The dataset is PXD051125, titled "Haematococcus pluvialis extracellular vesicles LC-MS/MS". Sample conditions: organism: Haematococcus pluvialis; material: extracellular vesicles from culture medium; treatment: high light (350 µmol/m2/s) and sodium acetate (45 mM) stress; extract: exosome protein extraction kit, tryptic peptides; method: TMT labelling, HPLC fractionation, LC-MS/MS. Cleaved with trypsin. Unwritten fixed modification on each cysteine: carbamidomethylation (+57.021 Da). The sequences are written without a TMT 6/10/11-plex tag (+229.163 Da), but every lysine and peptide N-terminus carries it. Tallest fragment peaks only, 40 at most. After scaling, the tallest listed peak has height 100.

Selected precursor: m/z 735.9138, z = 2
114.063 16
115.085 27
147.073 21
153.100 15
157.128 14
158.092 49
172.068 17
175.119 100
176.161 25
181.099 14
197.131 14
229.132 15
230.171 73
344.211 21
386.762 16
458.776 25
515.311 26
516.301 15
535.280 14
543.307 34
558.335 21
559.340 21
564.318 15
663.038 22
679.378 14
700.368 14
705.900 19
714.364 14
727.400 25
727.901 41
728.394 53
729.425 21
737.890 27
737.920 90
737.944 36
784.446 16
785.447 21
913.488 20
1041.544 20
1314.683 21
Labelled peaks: 175.119: y1 +R | 558.335: y5 | 564.318: y10^2 | 344.211: b1 +N | 543.307: b3 +AQ | 784.446: b5 +LQ | 913.488: b6 +E | 1041.544: b7 +Q | 158.092: y1-NH3 | 229.132: y2-NH3 | 515.311: a3 | 727.400: precursor-NH3^2 | 230.171: intact tag | 727.901: precursor-NH3^2 13C
Best candidate: NAQLQEQLAAR, almost certain
Molecular formula: C59[13C]4H108N19[15N]O20
Mass error: -1.6 ppm
Share of listed intensity explained: 44%
Cleavages seen: 6 of 10
Observed mass: 1469.813 Da
Specificity: one end was not made by the enzyme
Order taken from the database: A2-Q3, L4-Q5, L8-A10